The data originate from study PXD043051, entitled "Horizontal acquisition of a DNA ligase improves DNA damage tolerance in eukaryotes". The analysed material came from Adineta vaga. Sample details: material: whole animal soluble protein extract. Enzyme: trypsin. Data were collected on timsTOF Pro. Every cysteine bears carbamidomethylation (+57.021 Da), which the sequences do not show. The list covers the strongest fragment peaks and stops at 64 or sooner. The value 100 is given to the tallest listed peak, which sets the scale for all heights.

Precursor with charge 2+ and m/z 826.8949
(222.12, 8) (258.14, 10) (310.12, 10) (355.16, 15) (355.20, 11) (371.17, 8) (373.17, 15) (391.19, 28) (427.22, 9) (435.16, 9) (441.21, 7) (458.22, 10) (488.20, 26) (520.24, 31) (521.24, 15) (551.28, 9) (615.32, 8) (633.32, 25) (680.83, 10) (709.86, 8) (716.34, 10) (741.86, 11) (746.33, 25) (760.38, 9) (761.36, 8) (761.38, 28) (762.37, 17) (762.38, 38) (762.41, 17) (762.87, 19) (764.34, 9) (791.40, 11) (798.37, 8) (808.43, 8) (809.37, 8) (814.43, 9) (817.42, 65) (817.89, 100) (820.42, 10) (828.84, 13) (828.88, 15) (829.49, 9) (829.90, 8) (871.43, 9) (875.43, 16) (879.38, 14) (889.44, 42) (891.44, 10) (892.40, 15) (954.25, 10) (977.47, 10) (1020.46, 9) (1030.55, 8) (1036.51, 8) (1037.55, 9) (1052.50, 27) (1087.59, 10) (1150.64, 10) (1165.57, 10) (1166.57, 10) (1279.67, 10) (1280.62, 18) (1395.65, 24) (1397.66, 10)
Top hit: EKN(deam)DIYQQLESER
Confidence in the match: low
Also possible: EKN(deam)DLYQQLESER (low)
I/L variants: identical fragment masses.
Observed mass: 1651.775 Da
Assigned peaks for the first candidate: 258.14 b2, 355.16 b3-H2O, 373.17 b3, 391.19 y3, 458.22 int QLES, 488.20 b4, 520.24 y4, 615.32 y5-H2O, 633.32 y5, 746.33 b6-H2O, 761.38 y6, 762.37 y12(2+), 762.87 y12(2+) isotope, 764.34 b6, 817.89 parent-H2O(2+), 871.43 y7-H2O, 889.44 y7, 892.40 b7, 1020.46 b8, 1052.50 y8, 1165.57 y9, 1166.57 y9 isotope, 1280.62 y10, 1395.65 y11